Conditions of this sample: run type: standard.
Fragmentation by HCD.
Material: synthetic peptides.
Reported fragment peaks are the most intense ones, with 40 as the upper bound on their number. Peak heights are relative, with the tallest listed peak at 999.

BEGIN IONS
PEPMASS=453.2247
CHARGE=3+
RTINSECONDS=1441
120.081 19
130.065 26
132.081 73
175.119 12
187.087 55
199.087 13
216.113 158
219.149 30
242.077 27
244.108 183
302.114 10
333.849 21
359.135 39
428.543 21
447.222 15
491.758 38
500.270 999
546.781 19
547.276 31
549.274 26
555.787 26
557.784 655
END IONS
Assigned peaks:
ion	m/z
y1	175.119
y8^2	500.270
y8^3	333.849
y9^2	557.784
b2	244.108
b3	359.135
y8-NH3^2	491.758
y9-NH3^2	549.274
a2	216.113
precursor-H2O^3	447.222
int. WD	302.114
Best hit: GWDPNEQSLRR
Certainty: high
Modified residues: none; Elemental formula: C57H88N20O19; Monoisotopic mass: 1356.6535 Da; Intensity explained: 86%